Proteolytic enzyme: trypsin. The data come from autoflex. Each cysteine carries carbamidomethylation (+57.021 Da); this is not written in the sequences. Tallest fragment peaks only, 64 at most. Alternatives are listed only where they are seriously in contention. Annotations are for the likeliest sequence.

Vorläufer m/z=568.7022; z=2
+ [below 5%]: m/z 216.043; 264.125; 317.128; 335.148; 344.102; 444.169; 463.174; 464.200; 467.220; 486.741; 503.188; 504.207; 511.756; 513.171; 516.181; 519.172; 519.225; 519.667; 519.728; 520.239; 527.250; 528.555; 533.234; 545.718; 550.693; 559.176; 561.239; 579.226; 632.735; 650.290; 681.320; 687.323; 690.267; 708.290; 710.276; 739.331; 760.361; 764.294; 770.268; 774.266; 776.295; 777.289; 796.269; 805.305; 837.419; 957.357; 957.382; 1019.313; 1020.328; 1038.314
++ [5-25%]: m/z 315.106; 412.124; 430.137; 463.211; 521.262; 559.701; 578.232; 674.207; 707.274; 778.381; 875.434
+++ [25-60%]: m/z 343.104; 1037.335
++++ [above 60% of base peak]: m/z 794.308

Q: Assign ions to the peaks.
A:
315.106	a2
335.148	y2
343.104	b2
412.124	b3-H2O
430.137	b3
463.211	y4
519.172	y8^2
559.176	b4
559.701	p-H2O^2
578.232	y5
674.207	b5
707.274	y6
776.295	y7-H2O
777.289	y7-NH3
794.308	y7
1037.335	y8

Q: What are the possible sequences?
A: VY(ph)SEDGACR
How sure: secure
Not ruled out: none

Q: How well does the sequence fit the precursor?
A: Since the calculated m/z is 568.7075, the error works out to -9.4 ppm.

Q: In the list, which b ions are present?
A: b2, b3, b4 and b5.